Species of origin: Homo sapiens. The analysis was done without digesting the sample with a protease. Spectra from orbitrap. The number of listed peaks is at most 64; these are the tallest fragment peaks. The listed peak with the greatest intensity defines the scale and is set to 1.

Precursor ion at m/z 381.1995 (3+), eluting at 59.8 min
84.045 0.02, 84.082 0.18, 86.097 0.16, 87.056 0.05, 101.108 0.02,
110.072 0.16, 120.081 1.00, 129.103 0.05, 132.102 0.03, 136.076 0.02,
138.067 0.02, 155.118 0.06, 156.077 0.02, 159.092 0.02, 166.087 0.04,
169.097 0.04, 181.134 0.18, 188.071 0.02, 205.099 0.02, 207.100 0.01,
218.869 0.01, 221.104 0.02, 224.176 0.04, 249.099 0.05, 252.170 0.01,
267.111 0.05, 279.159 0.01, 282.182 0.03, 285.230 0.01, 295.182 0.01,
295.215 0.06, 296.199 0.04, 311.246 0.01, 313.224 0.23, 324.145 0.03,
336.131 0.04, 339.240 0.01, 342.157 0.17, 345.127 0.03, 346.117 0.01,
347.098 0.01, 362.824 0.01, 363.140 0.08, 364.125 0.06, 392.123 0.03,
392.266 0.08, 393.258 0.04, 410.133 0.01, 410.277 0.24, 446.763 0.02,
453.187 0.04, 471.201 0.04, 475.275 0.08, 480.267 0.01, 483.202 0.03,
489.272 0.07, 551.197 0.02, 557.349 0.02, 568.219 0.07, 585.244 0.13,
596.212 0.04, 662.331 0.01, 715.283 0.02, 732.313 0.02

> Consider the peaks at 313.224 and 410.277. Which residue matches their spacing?
Measured gap 97.053 versus residue mass 97.053: a match to proline (P).

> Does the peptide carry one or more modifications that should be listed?
No, there is none to report.

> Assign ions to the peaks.
205.10 -> y1 +W, 342.16 -> y2 +H, 471.20 -> y3 +E, 585.24 -> y4 +N, 732.31 -> y5 +F, 313.22 -> b3 +KLA, 410.28 -> b4 +P, 557.35 -> b5 +F, 324.15 -> y2-18, 453.19 -> y3-18, 568.22 -> y4-17, 715.28 -> y5-17, 224.18 -> b2-18, 295.22 -> b3-18, 296.20 -> b3-17, 392.27 -> b4-18, 101.11 -> a1, 285.23 -> a3, 169.10 -> int(AP), 249.10 -> int(EH-18), 267.11 -> int(EH), 282.18 -> int(LAP), 84.05 -> imm(E-18), 84.08 -> imm(K-17), 86.10 -> imm(L/I), 87.06 -> imm(N), 110.07 -> imm(H), 120.08 -> imm(F), 159.09 -> imm(W)

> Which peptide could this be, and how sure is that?
KLAPFNEHW 99%

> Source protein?
Carbohydrate sulfotransferase 12 (CHST12, Q9NRB3), residues 314 to 322.